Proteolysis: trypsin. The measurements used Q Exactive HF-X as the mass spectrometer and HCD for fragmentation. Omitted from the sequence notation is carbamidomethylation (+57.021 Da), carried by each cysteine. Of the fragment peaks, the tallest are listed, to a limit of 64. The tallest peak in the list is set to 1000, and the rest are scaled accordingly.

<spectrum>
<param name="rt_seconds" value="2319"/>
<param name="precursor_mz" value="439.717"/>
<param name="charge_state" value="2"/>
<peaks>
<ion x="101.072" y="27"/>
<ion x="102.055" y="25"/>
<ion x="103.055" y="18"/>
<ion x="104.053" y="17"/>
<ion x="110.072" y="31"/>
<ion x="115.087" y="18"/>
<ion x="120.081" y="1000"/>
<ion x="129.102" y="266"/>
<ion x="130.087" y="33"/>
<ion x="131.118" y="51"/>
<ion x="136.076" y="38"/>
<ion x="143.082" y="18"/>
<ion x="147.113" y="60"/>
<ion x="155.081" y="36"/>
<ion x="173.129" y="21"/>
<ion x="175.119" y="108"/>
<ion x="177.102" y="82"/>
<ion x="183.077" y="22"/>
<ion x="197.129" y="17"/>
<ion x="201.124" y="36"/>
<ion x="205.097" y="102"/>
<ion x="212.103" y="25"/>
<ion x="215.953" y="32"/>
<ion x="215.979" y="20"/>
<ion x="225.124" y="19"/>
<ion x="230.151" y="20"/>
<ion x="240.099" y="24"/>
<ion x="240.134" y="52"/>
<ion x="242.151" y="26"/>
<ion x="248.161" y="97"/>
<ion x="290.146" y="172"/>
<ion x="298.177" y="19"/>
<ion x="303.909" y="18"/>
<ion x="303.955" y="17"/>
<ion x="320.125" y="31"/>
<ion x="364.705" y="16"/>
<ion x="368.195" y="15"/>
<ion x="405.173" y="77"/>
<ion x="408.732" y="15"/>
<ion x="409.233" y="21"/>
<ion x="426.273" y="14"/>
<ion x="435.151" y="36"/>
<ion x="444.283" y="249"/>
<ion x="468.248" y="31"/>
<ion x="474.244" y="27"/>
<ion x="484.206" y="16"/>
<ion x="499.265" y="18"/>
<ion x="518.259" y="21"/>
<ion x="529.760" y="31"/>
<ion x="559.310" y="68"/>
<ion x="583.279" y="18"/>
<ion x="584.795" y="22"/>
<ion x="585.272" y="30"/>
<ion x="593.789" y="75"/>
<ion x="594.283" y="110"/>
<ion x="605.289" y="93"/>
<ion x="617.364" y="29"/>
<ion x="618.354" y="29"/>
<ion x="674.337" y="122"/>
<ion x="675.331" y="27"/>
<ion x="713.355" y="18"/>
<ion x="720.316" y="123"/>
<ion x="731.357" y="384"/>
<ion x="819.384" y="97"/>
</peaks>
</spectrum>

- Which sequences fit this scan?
  FGDDPVTK - 99%

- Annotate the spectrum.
  147.113 [y1] | 248.161 [y2] | 444.283 [y4] | 559.310 [y5] | 674.337 [y6] | 731.357 [y7] | 205.097 [b2] | 320.125 [b3] | 435.151 [b4] | 129.102 [y1-H2O] | 130.087 [y1-NH3] | 230.151 [y2-H2O] | 426.273 [y4-H2O] | 713.355 [y7-H2O] | 177.102 [a2] | 173.129 [internal-VT-CO] | 197.129 [internal-PV] | 201.124 [internal-VT] | 298.177 [internal-PVT] | 120.081 [Imm-F]
Probably co-isolated: IQEKVDSIDDR/3 at m/z 439.89, with 175.119 [y1] | 242.151 [b2] | 290.146 [y2] | 405.173 [y3] | 518.259 [y4] | 605.289 [y5] | 720.316 [y6] | 819.384 [y7]